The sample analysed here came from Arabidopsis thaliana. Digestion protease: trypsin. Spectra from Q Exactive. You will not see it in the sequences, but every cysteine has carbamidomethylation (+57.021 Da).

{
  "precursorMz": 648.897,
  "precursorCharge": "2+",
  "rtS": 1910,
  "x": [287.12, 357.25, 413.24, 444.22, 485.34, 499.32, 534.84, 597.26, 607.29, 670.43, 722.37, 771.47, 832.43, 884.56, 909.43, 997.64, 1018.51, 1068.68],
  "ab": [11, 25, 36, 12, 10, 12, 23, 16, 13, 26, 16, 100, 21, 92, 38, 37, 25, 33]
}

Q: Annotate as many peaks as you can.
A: 357.25: y3, 485.34: y4, 670.43: y6, 771.47: y7, 884.56: y8, 997.64: y9, 499.32: y9^2, 1068.68: y10, 534.84: y10^2, 413.24: b4

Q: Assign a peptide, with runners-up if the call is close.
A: DIALITGQKPIK - 99%

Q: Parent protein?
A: Large ribosomal subunit protein uL5c (RPL5, O04603), residues 111 to 122.

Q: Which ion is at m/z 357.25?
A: mz=357.25; ion=y3; description=the last 3 residues (PIK), charge 1+

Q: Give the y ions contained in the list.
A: y3, y4, y6, y7, y8, y9 and y10.

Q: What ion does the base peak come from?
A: The peak at m/z 771.47 is assigned to y7, which represents the last 7 residues (TGQKPIK), charge 1+.